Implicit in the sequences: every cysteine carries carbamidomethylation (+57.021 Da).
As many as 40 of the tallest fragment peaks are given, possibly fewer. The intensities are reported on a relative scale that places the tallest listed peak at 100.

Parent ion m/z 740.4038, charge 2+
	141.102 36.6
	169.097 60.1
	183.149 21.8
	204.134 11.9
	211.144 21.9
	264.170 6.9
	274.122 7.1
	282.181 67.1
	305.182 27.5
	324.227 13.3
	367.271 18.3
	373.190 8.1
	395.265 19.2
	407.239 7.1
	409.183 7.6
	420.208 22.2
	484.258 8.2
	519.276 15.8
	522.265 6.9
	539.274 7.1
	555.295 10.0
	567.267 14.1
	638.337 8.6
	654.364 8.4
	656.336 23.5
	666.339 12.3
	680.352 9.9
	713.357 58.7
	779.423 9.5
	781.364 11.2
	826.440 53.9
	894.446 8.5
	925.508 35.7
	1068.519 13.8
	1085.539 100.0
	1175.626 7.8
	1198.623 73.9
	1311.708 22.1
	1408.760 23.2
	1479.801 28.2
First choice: APIICVLGHVDTGK - 99%
PTMs: only the fixed ones
Elemental formula: C65H110N18O19S
Explained intensity: 90%
Bond coverage: 12 of 13
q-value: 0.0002
Measured neutral mass: 1478.793 Da
Peak identities: 141.102 is a2, 169.097 is b2, 183.149 is internal-PI-CO, 204.134 is y2, 211.144 is internal-PI, 264.170 is b3-H2O, 274.122 is internal-IC, 282.181 is b3, 305.182 is y3, 324.227 is internal-PII, 367.271 is a4, 373.190 is internal-ICV, 395.265 is b4, 407.239 is internal-VLGH, 409.183 is internal-GHVD, 420.208 is y4, 484.258 is internal-PIIC, 519.276 is y5, 555.295 is b5, 654.364 is b6, 656.336 is y6, 713.357 is y7, 826.440 is y8, 925.508 is y9, 1068.519 is y10-NH3, 1085.539 is y10, 1175.626 is b11, 1198.623 is y11, 1311.708 is y12, 1408.760 is y13, 1479.801 is p

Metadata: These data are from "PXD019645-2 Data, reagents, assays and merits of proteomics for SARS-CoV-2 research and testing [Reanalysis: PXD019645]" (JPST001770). Proteolytic enzyme: trypsin. Source instrument: Orbitrap Fusion Lumos.